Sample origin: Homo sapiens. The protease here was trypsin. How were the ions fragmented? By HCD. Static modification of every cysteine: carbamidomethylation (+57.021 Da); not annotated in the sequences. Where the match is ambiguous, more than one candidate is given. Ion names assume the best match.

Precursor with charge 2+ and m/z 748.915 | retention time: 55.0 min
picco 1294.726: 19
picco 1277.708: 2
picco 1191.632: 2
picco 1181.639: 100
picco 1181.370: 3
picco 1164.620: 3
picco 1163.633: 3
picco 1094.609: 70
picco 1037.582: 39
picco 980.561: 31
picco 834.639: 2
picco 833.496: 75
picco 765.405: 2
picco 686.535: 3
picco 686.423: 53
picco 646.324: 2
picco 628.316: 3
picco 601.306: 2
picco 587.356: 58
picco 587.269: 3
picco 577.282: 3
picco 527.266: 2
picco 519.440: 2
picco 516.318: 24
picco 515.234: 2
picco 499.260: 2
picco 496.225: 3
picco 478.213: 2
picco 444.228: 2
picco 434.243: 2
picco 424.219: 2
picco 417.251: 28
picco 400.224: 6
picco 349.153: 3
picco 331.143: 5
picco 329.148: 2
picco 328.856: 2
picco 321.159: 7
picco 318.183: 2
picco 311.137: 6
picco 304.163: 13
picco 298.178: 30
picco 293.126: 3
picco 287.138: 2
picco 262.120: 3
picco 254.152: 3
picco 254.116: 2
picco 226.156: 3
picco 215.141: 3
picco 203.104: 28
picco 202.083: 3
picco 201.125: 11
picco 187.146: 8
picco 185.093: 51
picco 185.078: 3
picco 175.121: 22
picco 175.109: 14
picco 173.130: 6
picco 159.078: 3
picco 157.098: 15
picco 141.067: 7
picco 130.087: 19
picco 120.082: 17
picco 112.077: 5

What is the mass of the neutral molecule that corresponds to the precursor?
1495.815 Da; that is (m/z − 1.00728) times 2.

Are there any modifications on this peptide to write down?
Modifications to report: none.

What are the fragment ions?
ion	m/z
y1+	175.121
y2+	304.163
y3+	417.251
y4+	516.318
y5+	587.356
y6+	686.423
y7+	833.496
y8+	980.561
y9+	1037.582
y10+	1094.609
y11+	1181.639
y12+	1294.726
b2+	203.104
y2-NH3+	287.138
y3-NH3+	400.224
y11-H2O+	1163.633
y11-NH3+	1164.620
y12-NH3+	1277.708
b2-H2O+	185.093
b3-H2O+	298.178
b6-H2O+	499.260
b7-H2O+	646.324
a2+	175.109
int LS-CO	173.130
int TL-CO	187.146
int LS	201.125
int SGG	202.083
int TL	215.141
int GGF	262.120
int FVA	318.183
int SGGF	349.153
imm(F)	120.082

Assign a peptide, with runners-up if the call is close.
TTLSGGFFVAVIER (confidence 99%)

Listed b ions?
b2.